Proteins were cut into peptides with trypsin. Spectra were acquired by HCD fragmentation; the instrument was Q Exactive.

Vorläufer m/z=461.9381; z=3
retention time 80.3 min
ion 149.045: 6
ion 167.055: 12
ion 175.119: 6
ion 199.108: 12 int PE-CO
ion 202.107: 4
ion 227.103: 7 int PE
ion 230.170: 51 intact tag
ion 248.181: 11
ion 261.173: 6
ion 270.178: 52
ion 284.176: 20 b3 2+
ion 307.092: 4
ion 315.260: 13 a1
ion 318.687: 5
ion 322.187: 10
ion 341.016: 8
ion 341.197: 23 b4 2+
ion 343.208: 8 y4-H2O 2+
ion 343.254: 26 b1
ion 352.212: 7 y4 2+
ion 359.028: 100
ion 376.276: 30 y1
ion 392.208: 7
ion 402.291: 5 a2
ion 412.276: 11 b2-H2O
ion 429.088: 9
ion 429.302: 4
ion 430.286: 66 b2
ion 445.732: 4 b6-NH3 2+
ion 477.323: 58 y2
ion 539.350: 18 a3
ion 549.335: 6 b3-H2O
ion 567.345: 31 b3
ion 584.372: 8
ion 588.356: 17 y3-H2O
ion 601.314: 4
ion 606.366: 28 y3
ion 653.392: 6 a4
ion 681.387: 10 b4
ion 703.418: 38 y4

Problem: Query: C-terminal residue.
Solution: Lysine, i.e. K.

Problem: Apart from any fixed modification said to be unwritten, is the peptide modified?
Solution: Yes, this peptide carries a TMT 6/10/11-plex tag on the N-terminus and a TMT 6/10/11-plex tag on K8.

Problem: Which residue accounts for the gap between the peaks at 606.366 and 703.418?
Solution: Gap of 97.052 observed, consistent with residue mass 97.053 for proline (P).

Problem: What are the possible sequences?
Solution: [TMT6plex]-ISHNPETK[TMT6plex] (99%)

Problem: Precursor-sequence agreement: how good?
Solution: The calculated m/z equals 461.9381; accordingly, the error equals +0.1 ppm.